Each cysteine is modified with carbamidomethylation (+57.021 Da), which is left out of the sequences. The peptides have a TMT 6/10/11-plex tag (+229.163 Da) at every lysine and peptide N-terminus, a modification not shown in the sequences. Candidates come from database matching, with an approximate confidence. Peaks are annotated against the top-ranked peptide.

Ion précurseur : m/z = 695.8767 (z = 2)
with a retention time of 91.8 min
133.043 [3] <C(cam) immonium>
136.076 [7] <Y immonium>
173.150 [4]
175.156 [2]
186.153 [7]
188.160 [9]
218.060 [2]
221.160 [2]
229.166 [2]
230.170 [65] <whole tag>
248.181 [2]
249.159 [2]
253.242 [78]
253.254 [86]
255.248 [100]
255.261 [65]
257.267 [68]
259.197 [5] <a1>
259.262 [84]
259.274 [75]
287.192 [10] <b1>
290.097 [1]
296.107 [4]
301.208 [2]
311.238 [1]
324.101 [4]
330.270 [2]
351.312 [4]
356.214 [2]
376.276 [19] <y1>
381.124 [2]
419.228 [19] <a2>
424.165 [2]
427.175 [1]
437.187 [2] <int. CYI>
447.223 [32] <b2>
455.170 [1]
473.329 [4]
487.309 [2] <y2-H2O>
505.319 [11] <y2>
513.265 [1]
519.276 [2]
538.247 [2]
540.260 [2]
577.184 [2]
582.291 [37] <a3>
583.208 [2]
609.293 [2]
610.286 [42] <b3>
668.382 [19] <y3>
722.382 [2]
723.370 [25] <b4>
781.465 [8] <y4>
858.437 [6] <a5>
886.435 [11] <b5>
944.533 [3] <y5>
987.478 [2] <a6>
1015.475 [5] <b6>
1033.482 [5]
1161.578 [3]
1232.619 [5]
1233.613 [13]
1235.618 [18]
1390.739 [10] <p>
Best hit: GCYIYEK
How sure: confident
PTMs: only the fixed ones
Mass error: +1.5 ppm
Bonds covered: 6 of 6
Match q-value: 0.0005
Protein: Trifunctional enzyme subunit alpha, mitochondrial (MGAL_10B033388, A0A8B6CMG1)
Location: 636-642
Precursor neutral mass: 1389.739 Da
Residues the ladder does not order: none

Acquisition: Material from Mytilus galloprovincialis was analysed. Experimental condition: material: oocytes; multiplexed conditions: seawater control, DMSO 1.5 M, ethylene glycol 1.5 M, each cryoprotectant with flash freezing or monitored slow freezing; fraction: 4. Digestion was done with trypsin. The instrument was LTQ Orbitrap Elite.